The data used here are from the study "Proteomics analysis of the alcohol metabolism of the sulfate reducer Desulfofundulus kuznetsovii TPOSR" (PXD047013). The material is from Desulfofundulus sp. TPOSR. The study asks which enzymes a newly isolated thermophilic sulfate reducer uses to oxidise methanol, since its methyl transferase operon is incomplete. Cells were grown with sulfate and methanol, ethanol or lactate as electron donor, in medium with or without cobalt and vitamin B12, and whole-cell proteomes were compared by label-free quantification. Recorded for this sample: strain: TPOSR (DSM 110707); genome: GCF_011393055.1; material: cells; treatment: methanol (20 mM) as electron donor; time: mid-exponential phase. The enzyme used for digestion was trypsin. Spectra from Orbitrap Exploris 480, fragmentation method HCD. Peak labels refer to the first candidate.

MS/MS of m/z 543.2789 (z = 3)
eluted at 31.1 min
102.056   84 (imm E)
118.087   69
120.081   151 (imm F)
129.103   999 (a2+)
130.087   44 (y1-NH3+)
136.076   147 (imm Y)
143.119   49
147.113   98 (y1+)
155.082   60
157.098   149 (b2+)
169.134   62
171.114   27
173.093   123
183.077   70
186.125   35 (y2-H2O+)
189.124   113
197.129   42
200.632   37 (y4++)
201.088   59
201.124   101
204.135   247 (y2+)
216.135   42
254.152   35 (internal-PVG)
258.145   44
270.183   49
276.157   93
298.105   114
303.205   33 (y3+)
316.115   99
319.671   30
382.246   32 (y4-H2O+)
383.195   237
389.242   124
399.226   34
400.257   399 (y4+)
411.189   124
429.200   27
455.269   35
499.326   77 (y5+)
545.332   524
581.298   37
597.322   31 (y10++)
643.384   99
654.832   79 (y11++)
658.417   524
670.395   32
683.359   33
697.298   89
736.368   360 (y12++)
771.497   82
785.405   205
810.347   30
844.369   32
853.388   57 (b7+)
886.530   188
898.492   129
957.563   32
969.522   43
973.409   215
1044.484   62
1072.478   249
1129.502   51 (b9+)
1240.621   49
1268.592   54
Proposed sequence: GVYDRFDFEVPVGK (confidence 99%)
Modifications: none | Formula: C76H110N18O22 | Calculated mass: 1626.8042 Da | Cleavages seen: 9 of 13 | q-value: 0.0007 | Peptide ends: one end was not made by the enzyme | Order not fixed by the main ion series: G1-V2, R5-D7, F8-E9